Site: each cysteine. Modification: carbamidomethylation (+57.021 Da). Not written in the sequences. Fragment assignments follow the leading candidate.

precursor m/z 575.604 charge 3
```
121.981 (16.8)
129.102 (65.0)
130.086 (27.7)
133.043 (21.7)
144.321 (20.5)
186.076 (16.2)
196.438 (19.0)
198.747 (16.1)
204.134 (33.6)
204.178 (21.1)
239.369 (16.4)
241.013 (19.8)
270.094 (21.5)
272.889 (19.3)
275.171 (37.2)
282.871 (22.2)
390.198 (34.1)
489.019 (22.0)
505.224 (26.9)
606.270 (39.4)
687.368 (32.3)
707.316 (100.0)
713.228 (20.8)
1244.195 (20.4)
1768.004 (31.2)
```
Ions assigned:
mz,ion
204.134,y2 +GK
275.171,y3 +A
390.198,y4 +D
505.224,y5 +D
606.270,y6 +T
707.316,y7 +T
129.102,y1-H2O
130.086,y1-NH3
133.043,a1
Putative peptide: CSETKLDAITTDDAGK
P(correct): 90%
Molecular formula: C69H117N19O30S | Calculated monoisotopic mass: 1723.7934 Da | Backbone bonds with an ion: 6 of 15 | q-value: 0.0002 | Protein match: Hemopexin (hpxb, A0A671UCQ0) | Position in protein: 246-261 | Organism: Sparus aurata | Order taken from the database: C1-I9, G15-K16

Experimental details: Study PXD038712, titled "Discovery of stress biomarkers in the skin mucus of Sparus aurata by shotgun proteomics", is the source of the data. The origin of the sample is Sparus aurata. The protease here was trypsin. Instrument | Q Exactive.